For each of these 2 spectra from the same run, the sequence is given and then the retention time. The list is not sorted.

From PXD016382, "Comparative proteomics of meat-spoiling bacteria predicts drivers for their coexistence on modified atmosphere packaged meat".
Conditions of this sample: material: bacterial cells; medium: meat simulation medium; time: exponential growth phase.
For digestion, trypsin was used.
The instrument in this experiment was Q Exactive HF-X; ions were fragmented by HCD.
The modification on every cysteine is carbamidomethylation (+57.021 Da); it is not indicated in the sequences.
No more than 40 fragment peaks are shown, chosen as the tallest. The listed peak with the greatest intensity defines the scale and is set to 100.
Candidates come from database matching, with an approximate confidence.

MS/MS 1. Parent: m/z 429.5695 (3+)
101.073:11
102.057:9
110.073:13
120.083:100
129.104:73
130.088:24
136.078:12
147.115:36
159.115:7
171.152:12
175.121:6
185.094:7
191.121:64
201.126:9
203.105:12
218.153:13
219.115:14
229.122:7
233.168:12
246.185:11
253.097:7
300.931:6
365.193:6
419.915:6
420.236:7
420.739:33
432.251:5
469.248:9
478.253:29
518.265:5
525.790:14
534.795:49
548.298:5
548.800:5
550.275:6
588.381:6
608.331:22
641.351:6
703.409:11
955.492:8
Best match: AFIN[Deamidated]HDKELAK
Assignment confidence: 99%
Peaks accounted for: 102.057 immonium E, 110.073 immonium H, 120.083 immonium F, 129.104 y1-18, 130.088 y1-17, 147.115 y1, 191.121 a2, 201.126 y2-17, 218.153 y2, 219.115 b2, 229.122 internal-IN[Deamidated], 253.097 internal-N[Deamidated]H, 420.739 y7^2+, 469.248 y8-18^2+, 478.253 y8^2+, 525.790 y9-18^2+, 534.795 y9^2+, 588.381 y5, 608.331 y10^2+, 703.409 y6, 955.492 y8
Retention time: 30.5 min

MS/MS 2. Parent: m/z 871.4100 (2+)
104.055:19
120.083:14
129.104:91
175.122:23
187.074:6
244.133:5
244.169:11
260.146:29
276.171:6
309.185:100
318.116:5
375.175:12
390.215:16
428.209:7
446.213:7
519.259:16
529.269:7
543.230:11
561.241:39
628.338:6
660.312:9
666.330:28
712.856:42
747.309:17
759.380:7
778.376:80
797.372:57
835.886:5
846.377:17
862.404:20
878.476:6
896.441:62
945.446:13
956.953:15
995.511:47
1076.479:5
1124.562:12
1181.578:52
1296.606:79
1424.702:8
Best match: ADMKDGEVVMFENTR
Assignment confidence: 99%
Peaks accounted for: 104.055 immonium M, 120.083 immonium F, 175.122 y1, 187.074 b2, 244.133 internal-KD, 260.146 internal-MK, 276.171 y2, 318.116 b3, 375.175 internal-DMK, 390.215 y3, 446.213 b4, 519.259 y4, 543.230 b5-18, 561.241 b5, 666.330 y5, 712.856 y12^2+, 747.309 b7, 778.376 y13^2+, 797.372 y6, 835.886 y14^2+, 846.377 b8, 862.404 precursor-18^2+, 896.441 y7, 945.446 b9, 995.511 y8, 1124.562 y9, 1181.578 y10, 1296.606 y11, 1424.702 y12
Retention time: 48.0 min